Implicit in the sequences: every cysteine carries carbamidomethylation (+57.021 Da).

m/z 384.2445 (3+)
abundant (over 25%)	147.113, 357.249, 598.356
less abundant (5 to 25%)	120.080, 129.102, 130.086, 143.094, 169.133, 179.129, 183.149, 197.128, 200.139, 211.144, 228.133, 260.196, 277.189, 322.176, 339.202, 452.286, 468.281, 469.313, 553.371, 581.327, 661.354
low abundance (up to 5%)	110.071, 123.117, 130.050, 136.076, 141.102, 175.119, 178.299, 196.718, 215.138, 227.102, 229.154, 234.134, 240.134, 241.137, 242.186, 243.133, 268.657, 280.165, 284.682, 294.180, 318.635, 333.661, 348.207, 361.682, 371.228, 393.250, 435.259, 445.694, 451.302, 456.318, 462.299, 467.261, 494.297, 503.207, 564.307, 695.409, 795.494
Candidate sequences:
1. NIKLEPVPLK, near certain
Precursor mass error: -0.4 ppm | Explained intensity: 83% | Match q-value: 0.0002 | Protein: Protein flightless-1 homolog (FLII, Q13045)
Fragment assignments: y3 at 357.249; b5 at 598.356; y1 at 147.113; int PL-CO at 183.149; y1-H2O at 129.102; a2 at 200.139; y2 at 260.196; int PL at 211.144; y5 at 553.371; b3-NH3 at 339.202; int PV-CO at 169.133; int KLEP at 468.281; y3^2+ at 179.129; y1-NH3 at 130.086; b5-NH3 at 581.327; b4-NH3 at 452.286; b2 at 228.133; y5^2+ at 277.189; b4 at 469.313; int PV at 197.128; int KLE at 371.228; y2-H2O at 242.186; b6 at 695.409; y7 at 795.494; y4 at 456.318; b9-NH3^2+ at 494.297; int PVP at 294.180; b6^2+ at 348.207; int LE-CO at 215.138; int LE at 243.133; y8^2+ at 462.299; b4-H2O at 451.302; int EP at 227.102

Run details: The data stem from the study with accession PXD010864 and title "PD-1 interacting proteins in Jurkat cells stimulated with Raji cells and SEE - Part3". This sample is of Homo sapiens origin. Recorded for this sample: strain: Jurkat T cells with Raji B cells; material: cell lysate; extract: Strep-Tactin affinity purification of PD-1 complexes. The enzyme used for digestion was trypsin. Instrument = Orbitrap Fusion Lumos. Where isotope peaks gave a fragment's charge, it was converted to its singly charged m/z.